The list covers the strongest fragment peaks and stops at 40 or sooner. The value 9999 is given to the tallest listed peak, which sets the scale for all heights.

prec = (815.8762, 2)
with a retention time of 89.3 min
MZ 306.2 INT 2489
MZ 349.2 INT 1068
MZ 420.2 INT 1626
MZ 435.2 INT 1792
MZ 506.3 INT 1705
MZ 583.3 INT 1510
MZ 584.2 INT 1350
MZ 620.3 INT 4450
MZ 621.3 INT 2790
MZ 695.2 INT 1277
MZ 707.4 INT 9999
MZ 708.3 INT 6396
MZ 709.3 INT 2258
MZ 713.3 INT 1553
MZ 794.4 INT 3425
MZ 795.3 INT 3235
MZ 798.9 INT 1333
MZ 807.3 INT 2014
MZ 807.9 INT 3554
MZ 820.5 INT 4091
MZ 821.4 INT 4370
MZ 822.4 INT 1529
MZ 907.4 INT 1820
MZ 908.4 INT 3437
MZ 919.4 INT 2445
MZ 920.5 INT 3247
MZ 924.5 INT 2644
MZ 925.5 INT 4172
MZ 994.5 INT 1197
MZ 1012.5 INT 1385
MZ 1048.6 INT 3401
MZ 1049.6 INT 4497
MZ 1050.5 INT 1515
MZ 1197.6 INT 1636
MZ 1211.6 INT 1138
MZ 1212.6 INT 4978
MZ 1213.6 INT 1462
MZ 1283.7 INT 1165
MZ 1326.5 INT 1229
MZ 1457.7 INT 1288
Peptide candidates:
* YANAYEVLSNAEMR [0.99]
Modifications: none
Formula: C70H107N19O24S
Calculated monoisotopic mass: 1629.7457 Da
Precursor error: -4.8 ppm
Matched intensity: 43%
Backbone bonds with an ion: 10 of 13
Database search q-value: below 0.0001
Species: Prymnesium parvum
Peak identities:
y2 306.2
b3 349.2
b4 420.2
y3 435.2
y4 506.3
b5 583.3
y5 620.3
b6-NH3 695.2
y6 707.4
b7-NH3 794.4
y7 820.5
b8-NH3 907.4
y8 919.4
b8 924.5
b9-NH3 994.5
y9 1048.6
y10 1211.6

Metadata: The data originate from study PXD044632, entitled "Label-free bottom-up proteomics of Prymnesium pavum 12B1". Sampled organism(s): Prymnesium parvum. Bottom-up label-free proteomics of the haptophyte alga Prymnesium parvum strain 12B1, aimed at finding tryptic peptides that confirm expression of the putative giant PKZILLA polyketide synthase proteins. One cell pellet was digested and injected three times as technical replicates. Sample details: strain: 12B1; material: lyophilized cell pellet; extract: tryptic peptides (urea/SDS lysate). Digestion was done with trypsin. Acquired on Orbitrap Fusion with CID. Fragment tolerance: 0.5 m/z.